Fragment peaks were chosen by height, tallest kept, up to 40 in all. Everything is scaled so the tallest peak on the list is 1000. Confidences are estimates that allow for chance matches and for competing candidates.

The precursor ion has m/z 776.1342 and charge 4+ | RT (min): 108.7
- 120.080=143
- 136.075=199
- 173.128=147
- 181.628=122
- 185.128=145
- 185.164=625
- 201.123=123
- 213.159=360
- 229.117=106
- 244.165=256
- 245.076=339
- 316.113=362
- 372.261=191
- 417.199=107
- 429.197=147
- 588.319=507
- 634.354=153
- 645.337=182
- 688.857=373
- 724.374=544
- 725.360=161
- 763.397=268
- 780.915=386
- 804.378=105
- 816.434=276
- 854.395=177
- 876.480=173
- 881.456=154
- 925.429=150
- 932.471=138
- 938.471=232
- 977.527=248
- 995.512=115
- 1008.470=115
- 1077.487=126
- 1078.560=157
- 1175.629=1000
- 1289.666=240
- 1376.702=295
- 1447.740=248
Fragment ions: 244.165 = y2, 372.261 = y3, 634.354 = y5, 763.397 = y6, 876.480 = y7, 977.527 = y8, 1175.629 = y10, 588.319 = y10++, 1289.666 = y11, 645.337 = y11++, 1376.702 = y12, 688.857 = y12++, 1447.740 = y13, 724.374 = y13++, 780.915 = y14++, 816.434 = y15++, 938.471 = y17++, 213.159 = b2, 854.395 = b7, 925.429 = b8, 1008.470 = b9-H2O, 185.164 = a2, 173.128 = internal-SL-CO, 185.128 = internal-AL, 201.123 = internal-SL, 229.117 = internal-LD, 245.076 = internal-DE, 316.113 = internal-DEA, 417.199 = internal-TSLD, 429.197 = internal-LDEA, 120.080 = F immonium, 136.075 = Y immonium
First choice: VLYDSFEATSLDEALASNPTTLEFDKPK
Posterior probability: 99%
Competing matches: n/a
Modifications: none; Elemental formula: C139H213N31O49; Monoisotopic mass: 3100.5128 Da; Explained intensity: 89%; Bond coverage: 16 of 27; Measured neutral mass: 3100.508 Da; Order not fixed by the main ion series: V1-L2, Y3-E7, T9-L11, D12-E13, P19-T20, F24-D25, P27-K28

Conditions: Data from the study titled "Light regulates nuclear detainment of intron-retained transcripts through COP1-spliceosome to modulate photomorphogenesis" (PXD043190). The sample was taken from Arabidopsis thaliana. Experimental condition: genotype: DCS3 overexpression (HA tag); treatment: immunoprecipitation bait DCS3 (HA tag). For digestion, trypsin was used. Peptides were fragmented with HCD and the spectra were recorded on Orbitrap Fusion.